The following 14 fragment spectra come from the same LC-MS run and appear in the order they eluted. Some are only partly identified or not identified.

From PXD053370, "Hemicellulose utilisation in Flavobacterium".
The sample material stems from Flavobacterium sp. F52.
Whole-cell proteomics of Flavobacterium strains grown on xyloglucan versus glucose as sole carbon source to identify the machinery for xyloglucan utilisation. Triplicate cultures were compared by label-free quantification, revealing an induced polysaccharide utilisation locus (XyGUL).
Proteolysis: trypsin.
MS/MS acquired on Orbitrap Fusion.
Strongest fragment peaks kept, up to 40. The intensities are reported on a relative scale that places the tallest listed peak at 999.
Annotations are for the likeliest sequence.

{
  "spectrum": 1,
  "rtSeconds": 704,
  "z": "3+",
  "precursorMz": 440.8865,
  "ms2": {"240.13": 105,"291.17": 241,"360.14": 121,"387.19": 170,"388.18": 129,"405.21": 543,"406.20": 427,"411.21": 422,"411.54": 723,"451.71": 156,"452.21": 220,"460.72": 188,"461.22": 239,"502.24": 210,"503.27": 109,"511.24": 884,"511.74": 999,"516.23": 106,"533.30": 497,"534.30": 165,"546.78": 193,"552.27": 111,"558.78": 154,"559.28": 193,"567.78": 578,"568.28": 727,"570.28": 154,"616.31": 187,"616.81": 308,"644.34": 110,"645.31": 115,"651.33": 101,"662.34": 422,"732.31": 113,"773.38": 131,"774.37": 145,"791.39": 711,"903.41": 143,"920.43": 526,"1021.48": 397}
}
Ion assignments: nothing assigned
What it could be: unknown
Neutral mass: 1319.638 Da
Seems to contain ions of: SPLTEEEKNSGK/3 at m/z 440.22, with 291.17 is y3; 405.21 is y4; 533.30 is y5; 662.34 is y6; 791.39 is y7; 920.43 is y8; 1021.48 is y9

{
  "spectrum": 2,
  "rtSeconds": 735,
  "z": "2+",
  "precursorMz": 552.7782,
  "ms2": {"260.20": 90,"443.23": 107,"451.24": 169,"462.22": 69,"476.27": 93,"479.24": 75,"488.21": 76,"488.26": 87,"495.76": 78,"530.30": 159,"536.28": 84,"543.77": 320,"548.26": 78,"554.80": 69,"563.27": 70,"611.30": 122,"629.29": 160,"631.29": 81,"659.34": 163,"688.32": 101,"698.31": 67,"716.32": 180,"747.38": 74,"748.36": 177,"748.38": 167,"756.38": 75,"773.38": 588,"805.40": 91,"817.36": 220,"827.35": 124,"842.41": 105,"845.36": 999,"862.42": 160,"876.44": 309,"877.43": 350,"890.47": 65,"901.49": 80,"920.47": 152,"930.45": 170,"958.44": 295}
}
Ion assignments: 260.20 is y2; 476.27 is y4; 488.21 is int RDSE; 488.26 is y8^2; 543.77 is precursor-18^2; 629.29 is b5; 688.32 is a6; 698.31 is b6-18; 716.32 is b6; 817.36 is a7; 827.35 is b7-18; 845.36 is b7; 862.42 is y7; 930.45 is a8; 958.44 is b8
What it could be:
1. EIDRDSELK | 90%
PTMs: none
Molecular formula: C45H77N13O19
Share of listed intensity explained: 47%
Bonds covered: 6 of 8
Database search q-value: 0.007
Neutral mass: 1103.542 Da
Order taken from the database: D3-D5

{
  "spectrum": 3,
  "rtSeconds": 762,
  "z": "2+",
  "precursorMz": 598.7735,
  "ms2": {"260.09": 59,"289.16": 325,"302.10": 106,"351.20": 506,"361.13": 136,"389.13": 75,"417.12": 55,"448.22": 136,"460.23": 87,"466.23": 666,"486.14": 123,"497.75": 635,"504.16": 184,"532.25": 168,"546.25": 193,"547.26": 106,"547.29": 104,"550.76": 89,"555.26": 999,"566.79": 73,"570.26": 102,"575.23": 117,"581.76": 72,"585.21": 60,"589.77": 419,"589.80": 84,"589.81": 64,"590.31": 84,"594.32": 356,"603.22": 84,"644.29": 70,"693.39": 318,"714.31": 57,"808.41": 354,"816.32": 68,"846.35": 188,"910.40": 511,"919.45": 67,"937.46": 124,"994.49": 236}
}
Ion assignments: nothing assigned
What it could be: not identified
Neutral mass: 1195.532 Da
Seems to contain ions of: SNGEDVKDGFK/2 at m/z 598.28, with 351.20 is y3; 466.23 is y4; 594.32 is y5; 693.39 is y6; 937.46 is y8; 994.49 is y9

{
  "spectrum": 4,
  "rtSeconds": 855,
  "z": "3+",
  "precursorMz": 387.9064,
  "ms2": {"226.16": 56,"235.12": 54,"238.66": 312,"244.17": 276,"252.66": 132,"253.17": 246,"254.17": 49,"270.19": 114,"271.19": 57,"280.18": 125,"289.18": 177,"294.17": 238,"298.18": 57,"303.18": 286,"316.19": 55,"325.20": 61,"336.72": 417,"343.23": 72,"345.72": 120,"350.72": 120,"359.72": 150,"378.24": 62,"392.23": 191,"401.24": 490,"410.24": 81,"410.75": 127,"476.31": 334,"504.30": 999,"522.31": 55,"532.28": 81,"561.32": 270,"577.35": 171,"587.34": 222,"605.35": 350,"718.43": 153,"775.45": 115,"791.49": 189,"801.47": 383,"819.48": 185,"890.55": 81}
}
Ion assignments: 235.12 is int PH; 244.17 is y2; 252.66 is b4^2; 253.17 is b2-17; 270.19 is b2; 294.17 is b5-18^2; 298.18 is y8^3; 303.18 is b5^2; 343.23 is y3; 350.72 is b6-18^2; 359.72 is b6^2; 401.24 is b7-18^2; 410.24 is b7^2; 476.31 is a4; 504.30 is b4; 577.35 is a5; 587.34 is b5-18; 605.35 is b5; 718.43 is b6; 791.49 is a7; 801.47 is b7-18; 819.48 is b7
What it could be:
1. LRPHTLTVPK | 80%
Neutral mass: 1160.697 Da

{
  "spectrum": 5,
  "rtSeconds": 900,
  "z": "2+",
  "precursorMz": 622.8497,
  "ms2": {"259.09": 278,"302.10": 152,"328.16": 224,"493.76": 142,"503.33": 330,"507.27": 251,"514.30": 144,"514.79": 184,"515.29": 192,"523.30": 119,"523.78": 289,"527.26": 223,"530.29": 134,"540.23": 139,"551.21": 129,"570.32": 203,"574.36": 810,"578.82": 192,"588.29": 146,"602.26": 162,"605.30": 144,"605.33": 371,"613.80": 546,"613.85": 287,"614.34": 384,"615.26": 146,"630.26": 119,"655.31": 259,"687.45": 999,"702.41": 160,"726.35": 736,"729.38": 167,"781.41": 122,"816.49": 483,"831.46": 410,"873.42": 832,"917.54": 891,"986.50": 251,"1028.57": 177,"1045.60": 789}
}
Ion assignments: 328.16 is b3; 503.33 is y4; 514.30 is y9-18^2; 514.79 is y9-17^2; 523.30 is y9^2; 574.36 is y5; 578.82 is y10-17^2; 613.85 is precursor-18^2; 614.34 is precursor-17^2; 687.45 is y6; 816.49 is y7; 917.54 is y8; 1028.57 is y9-17; 1045.60 is y9
What it could be:
1. AQQTEIASLKR | 80%
2. AQQTEIASLRK | 10%
The evidence is split between these peptides.
Neutral mass: 1243.685 Da
Probably co-isolated: EEIFAQHGDAK/2 at m/z 622.80, with 259.09 is b2; 527.26 is y5; 655.31 is y6; 726.35 is y7; 873.42 is y8; 986.50 is y9

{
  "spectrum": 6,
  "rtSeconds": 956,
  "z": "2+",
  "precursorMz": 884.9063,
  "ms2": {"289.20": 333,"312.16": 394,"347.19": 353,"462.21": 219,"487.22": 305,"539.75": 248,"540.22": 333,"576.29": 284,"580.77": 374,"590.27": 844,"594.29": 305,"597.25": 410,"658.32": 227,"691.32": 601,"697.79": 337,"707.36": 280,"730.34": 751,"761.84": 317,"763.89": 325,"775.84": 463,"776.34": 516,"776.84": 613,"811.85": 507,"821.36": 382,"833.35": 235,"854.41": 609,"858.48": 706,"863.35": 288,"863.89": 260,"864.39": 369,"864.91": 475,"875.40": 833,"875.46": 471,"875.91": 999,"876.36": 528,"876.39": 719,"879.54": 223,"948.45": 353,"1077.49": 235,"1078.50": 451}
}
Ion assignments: 347.19 is y3; 462.21 is y4; 580.77 is b10-18^2; 590.27 is y5; 691.32 is y6; 730.34 is b6; 775.84 is b13^2; 776.34 is b13^2 M+1; 776.84 is b13^2 M+2; 875.40 is precursor-18^2; 875.91 is precursor-18^2 M+1; 948.45 is b8; 1077.49 is b9; 1078.50 is b9 M+1
What it could be:
1. RFMGHTFAETQDEAK as its M+1 isotope | 75%
Neutral mass: 1767.798 Da (M+1 peak)

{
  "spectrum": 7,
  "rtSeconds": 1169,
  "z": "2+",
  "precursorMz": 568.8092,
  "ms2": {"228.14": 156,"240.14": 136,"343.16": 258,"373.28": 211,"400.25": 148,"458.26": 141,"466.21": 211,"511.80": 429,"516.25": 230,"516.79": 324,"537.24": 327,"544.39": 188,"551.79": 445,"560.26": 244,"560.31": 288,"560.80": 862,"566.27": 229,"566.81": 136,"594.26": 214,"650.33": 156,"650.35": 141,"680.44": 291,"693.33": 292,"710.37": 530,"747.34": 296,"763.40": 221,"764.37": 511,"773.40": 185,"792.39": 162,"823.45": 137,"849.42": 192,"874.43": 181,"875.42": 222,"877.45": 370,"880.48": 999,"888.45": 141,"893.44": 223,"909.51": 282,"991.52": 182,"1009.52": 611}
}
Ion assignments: nothing assigned
What it could be: none found
Neutral mass: 1135.604 Da
Seems to contain ions of: KEGLSFETVK/2 at m/z 569.31, with 710.37 is y6; 823.45 is y7; 880.48 is y8; 991.52 is b9; 1009.52 is y9

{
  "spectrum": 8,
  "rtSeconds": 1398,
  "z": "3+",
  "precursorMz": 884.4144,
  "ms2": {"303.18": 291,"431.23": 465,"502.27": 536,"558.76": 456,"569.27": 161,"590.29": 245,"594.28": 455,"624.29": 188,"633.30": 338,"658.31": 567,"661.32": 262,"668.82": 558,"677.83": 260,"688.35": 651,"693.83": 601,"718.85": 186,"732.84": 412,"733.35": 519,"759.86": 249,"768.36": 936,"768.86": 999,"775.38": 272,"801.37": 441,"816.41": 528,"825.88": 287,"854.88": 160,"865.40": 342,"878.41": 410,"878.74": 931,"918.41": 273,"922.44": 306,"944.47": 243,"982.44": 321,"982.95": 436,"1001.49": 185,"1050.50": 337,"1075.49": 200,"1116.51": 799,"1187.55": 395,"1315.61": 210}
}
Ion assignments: nothing assigned
What it could be: unknown
Neutral mass: 2650.221 Da

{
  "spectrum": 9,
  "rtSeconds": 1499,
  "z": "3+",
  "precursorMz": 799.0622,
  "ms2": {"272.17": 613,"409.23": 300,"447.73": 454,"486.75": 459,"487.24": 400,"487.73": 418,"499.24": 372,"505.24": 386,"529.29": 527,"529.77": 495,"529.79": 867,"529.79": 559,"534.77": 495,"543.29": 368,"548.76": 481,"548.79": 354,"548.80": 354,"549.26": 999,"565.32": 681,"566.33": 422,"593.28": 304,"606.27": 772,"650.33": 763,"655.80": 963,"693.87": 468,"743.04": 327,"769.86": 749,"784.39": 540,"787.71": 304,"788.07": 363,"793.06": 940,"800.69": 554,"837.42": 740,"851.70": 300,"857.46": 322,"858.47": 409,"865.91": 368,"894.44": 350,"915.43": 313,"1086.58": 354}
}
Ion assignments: nothing assigned
What it could be: no confident match
Neutral mass: 2394.165 Da

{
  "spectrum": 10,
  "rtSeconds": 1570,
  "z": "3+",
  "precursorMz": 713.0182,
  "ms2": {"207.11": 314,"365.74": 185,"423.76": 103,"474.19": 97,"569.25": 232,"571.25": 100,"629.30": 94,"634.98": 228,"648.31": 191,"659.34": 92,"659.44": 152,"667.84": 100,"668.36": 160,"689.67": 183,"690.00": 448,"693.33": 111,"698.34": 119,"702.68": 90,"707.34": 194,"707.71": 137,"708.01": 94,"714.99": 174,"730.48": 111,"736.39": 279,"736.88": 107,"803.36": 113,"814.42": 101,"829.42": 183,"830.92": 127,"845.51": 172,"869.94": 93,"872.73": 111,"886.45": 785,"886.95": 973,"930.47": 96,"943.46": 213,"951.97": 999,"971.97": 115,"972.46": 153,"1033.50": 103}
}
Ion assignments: nothing assigned
What it could be: no reliable match
Neutral mass: 2136.033 Da

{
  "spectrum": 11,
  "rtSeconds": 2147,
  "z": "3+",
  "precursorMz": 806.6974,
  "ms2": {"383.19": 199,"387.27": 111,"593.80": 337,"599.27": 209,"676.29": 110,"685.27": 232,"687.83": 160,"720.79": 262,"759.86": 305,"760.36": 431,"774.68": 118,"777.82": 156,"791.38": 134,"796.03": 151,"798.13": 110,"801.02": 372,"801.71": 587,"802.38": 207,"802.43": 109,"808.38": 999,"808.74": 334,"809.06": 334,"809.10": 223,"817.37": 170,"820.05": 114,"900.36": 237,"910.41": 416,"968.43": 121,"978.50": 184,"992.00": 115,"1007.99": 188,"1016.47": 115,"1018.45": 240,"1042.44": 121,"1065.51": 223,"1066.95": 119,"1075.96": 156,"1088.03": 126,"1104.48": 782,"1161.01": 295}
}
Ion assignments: nothing assigned
What it could be: none found
Neutral mass: 2417.070 Da

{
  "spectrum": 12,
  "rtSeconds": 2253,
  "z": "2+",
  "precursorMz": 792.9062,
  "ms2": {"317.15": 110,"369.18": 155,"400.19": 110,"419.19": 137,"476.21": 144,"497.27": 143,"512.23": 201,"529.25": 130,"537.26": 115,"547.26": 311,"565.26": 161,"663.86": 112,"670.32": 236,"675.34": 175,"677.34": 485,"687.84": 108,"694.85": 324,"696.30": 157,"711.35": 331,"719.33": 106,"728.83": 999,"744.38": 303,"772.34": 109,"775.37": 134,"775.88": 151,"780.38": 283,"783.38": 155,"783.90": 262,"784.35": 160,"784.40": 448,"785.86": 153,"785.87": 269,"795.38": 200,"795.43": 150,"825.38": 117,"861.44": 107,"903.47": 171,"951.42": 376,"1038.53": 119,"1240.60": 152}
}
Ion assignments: nothing assigned
What it could be: no confident match
Neutral mass: 1583.798 Da

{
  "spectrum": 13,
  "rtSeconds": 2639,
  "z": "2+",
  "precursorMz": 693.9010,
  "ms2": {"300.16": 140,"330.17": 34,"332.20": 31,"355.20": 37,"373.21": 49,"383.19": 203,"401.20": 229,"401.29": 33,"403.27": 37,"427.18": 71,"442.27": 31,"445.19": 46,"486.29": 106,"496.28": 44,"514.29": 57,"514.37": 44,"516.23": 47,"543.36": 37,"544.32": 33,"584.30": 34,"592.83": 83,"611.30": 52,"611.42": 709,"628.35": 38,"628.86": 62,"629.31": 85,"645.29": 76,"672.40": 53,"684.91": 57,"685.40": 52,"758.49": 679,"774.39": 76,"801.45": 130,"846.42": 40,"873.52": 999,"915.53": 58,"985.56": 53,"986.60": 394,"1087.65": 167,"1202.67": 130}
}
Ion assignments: 300.16 is b3; 330.17 is int DTL; 383.19 is b4-18; 401.20 is b4; 401.29 is y3; 445.19 is int DTLD; 486.29 is a5; 496.28 is b5-18; 514.29 is b5; 514.37 is y4; 544.32 is y9^2; 592.83 is y10-18^2; 611.30 is b6-18; 611.42 is y5; 629.31 is b6; 758.49 is y6; 873.52 is y7; 986.60 is y8; 1087.65 is y9; 1202.67 is y10
What it could be:
1. LADTLDFPLLIR | 90%
PTMs: none
Molecular formula: C65H107N15O18
Share of listed intensity explained: 80%
Bonds covered: 8 of 11
Neutral mass: 1385.787 Da
Order taken from the database: L1-A2, L10-R12

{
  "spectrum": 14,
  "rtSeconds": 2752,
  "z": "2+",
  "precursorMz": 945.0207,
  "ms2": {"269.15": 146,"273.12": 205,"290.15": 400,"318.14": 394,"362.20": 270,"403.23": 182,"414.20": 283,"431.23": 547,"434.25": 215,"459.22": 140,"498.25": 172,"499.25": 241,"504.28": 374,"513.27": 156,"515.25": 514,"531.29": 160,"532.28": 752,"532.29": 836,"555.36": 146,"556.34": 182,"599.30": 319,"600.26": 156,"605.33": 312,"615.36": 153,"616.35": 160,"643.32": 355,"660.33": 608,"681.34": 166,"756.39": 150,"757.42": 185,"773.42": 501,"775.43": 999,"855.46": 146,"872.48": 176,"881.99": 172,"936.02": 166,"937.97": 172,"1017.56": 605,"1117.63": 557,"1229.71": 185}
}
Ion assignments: nothing assigned
What it could be: no peptide assigned
Neutral mass: 1888.027 Da